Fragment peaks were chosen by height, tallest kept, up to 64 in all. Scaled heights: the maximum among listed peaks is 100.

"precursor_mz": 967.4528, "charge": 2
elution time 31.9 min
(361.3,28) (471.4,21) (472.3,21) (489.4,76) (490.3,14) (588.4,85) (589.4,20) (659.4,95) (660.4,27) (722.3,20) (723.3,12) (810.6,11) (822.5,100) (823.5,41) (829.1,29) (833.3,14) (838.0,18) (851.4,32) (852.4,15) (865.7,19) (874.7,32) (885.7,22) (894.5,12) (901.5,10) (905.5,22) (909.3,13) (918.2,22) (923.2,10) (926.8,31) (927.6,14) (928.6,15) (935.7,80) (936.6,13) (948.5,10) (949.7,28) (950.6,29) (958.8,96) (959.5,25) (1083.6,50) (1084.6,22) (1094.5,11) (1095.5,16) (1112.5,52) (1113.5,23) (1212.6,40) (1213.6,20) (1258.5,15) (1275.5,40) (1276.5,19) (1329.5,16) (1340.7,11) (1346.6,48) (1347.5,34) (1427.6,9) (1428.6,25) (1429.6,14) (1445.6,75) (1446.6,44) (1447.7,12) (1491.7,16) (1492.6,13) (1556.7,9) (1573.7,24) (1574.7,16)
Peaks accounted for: 361.3 y3 +TLK | 489.4 y4 +Q | 588.4 y5 +V | 659.4 y6 +A | 822.5 y7 +Y | 1083.6 y9 +NM[+15.9949] | 1212.6 y10 +E | 1340.7 y11 +K | 1491.7 y12 +C[+47.9847] | 810.6 y13++ +Q | 874.7 y14++ +Q | 918.2 y15++ +S | 722.3 b6 | 851.4 b7 +E | 1112.5 b9 +NM[+15.9949] | 1275.5 b10 +Y | 1346.6 b11 +A | 1445.6 b12 +V | 1573.7 b13 +Q | 838.0 b14++ +T | 894.5 b15++ +L | 471.4 y4-H2O | 472.3 y4-NH3 | 833.3 b7-H2O | 1094.5 b9-H2O | 1095.5 b9-NH3 | 1258.5 b10-NH3 | 1329.5 b11-NH3 | 1427.6 b12-H2O | 1428.6 b12-NH3 | 1556.7 b13-NH3 | 958.8 precursor-H2O++ | 490.3 y4 iso1 | 589.4 y5 iso1 | 660.4 y6 iso1 | 723.3 b6 iso1 | 823.5 y7 iso1 | 852.4 b7 iso1 | 1084.6 y9 iso1 | 1113.5 b9 iso1 | 1213.6 y10 iso1 | 1276.5 b10 iso1 | 1347.5 b11 iso1 | 1429.6 b12-NH3 iso1 | 1446.6 b12 iso1 | 1492.6 y12 iso1 | 1574.7 b13 iso1
Top candidate: VSQQC[+47.9847]KENM[+15.9949]YAVQTLK (prob. 0.50)

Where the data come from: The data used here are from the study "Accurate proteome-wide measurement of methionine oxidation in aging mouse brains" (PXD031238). The sample was obtained from Mus musculus. The study presents a stable-isotope (16O/18O hydrogen peroxide) blocking method, MobB, to quantify low in vivo methionine oxidation proteome-wide. It was applied to brain cortices of young (6 months) and old (20 months) male mice, three animals per age, with isotope titration points and technical replicates. The sample: strain: C57BL/6; material: brain cortex. The proteins had been digested by trypsin. Spectra from Orbitrap Fusion Lumos, fragmentation method CID. MS2 resolution: low (0.5 m/z tolerance).